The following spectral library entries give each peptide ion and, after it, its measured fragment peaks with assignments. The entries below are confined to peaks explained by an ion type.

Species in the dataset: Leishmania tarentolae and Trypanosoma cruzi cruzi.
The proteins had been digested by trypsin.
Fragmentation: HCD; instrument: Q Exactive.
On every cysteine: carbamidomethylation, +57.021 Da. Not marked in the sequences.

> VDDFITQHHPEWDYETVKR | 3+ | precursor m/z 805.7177
175.119 523 y1
187.108 290 a2
199.108 105 internal PE-CO
215.103 384 b2
227.102 139 internal PE
235.108 162 internal DF-CO
263.103 129 internal DF
275.125 238 internal HH
330.130 999 b3
378.130 246 internal DDF
449.202 324 a4
477.197 132 b4
491.216 80 internal DDFI
503.330 177 y4
504.232 195 internal TQHH
632.370 130 y5
795.439 292 y6
910.468 240 y7
1093.509 99 b9
1096.548 236 y8
1225.584 102 y9
1322.641 885 y10
1459.697 123 y11
1460.703 171 y11 13C
Posterior probability: 99%

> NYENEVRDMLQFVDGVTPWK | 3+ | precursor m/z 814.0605
242.148 111 internal LQ
250.119 749 a2
278.114 314 b2
284.139 397 internal PW
333.191 134 y2
407.155 253 b3
412.235 157 y3-H2O
430.245 999 y3
531.292 318 y4
687.385 372 y6
802.402 481 y7
901.476 464 y8
1048.542 226 y9
1159.576 143 y10-NH3
1176.611 113 y10
1264.572 231 b10
1392.598 136 b11
Posterior probability: 99%

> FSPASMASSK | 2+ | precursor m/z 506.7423
70.066 999 imm(P)
84.081 81 imm(K-NH3)
120.081 837 imm(F)
129.102 136 y1-H2O
130.086 52 y1-NH3
141.102 324 internal PA-CO
147.113 98 y1
157.097 45 internal SP-CO
169.097 265 internal PA
185.093 25 internal SP
207.113 660 a2
234.144 60 y2
235.108 232 b2
256.129 90 internal SPA
321.176 83 y3
387.170 32 internal PASM
389.692 67 y8 2+
392.215 98 y4
458.207 34 internal PASMA
523.255 60 y5
545.238 33 internal PASMAS
610.287 385 y6
663.318 22 y7-H2O
681.324 315 y7
778.377 353 y8
865.404 30 y9
Posterior probability: 99%